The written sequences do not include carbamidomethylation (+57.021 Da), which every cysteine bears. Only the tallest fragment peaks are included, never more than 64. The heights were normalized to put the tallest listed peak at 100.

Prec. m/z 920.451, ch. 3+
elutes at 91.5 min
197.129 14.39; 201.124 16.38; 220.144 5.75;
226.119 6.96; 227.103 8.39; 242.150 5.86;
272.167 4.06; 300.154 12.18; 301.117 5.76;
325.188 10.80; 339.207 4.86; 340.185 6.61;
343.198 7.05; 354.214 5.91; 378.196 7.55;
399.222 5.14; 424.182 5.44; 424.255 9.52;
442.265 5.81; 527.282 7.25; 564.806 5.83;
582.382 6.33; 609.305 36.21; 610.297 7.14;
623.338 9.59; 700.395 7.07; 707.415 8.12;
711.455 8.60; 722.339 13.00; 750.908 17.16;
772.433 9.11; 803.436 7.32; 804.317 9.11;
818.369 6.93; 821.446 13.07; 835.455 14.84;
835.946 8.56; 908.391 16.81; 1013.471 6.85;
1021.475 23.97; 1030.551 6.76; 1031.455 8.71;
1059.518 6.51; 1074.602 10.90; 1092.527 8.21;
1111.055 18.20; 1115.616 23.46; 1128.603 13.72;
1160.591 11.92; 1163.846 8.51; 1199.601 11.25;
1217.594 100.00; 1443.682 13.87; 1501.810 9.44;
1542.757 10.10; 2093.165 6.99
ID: LGELNIGMDSLGNEVPVLNQQCSGSK (good)
Elemental formula: C114H191N33O42S2 | Calculated mass: 2758.3266 Da | Bond coverage: 7 of 25 | Protein match: WD repeat-containing protein 47 (Wdr47, Q8CGF6) | Protein positions: 484-509 | Measured neutral mass: 2758.331 Da
Annotated peaks:
197.129 14.39 <unassigned>; 201.124 16.38 <unassigned>; 220.144 5.75 <unassigned>;
226.119 6.96 <unassigned>; 227.103 8.39 <unassigned>; 242.150 5.86 <unassigned>;
272.167 4.06 <unassigned>; 300.154 12.18 <b_3>; 301.117 5.76 <int. GNE>;
325.188 10.80 <unassigned>; 339.207 4.86 <unassigned>; 340.185 6.61 <unassigned>;
343.198 7.05 <unassigned>; 354.214 5.91 <unassigned>; 378.196 7.55 <y_4>;
399.222 5.14 <unassigned>; 424.182 5.44 <unassigned>; 424.255 9.52 <int. PVLN>;
442.265 5.81 <unassigned>; 527.282 7.25 <b_5>; 564.806 5.83 <unassigned>;
582.382 6.33 <unassigned>; 609.305 36.21 <y_11^2>; 610.297 7.14 <unassigned>;
623.338 9.59 <b_6-17>; 700.395 7.07 <unassigned>; 707.415 8.12 <unassigned>;
711.455 8.60 <unassigned>; 722.339 13.00 <unassigned>; 750.908 17.16 <unassigned>;
772.433 9.11 <unassigned>; 803.436 7.32 <unassigned>; 804.317 9.11 <unassigned>;
818.369 6.93 <unassigned>; 821.446 13.07 <unassigned>; 835.455 14.84 <unassigned>;
835.946 8.56 <unassigned>; 908.391 16.81 <y_8>; 1013.471 6.85 <b_10-17>;
1021.475 23.97 <y_9>; 1030.551 6.76 <unassigned>; 1031.455 8.71 <unassigned>;
1059.518 6.51 <unassigned>; 1074.602 10.90 <unassigned>; 1092.527 8.21 <unassigned>;
1111.055 18.20 <unassigned>; 1115.616 23.46 <unassigned>; 1128.603 13.72 <unassigned>;
1160.591 11.92 <unassigned>; 1163.846 8.51 <unassigned>; 1199.601 11.25 <y_11-18>;
1217.594 100.00 <y_11>; 1443.682 13.87 <b_14>; 1501.810 9.44 <unassigned>;
1542.757 10.10 <b_15>; 2093.165 6.99 <unassigned>

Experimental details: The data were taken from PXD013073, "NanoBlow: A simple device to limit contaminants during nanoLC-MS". The sample was obtained from Mus musculus. Experimental condition: material: brain tryptic digest; dose: 100 ng peptide injected. Digest: trypsin. The instrument in this experiment was Q Exactive; ions were fragmented by HCD.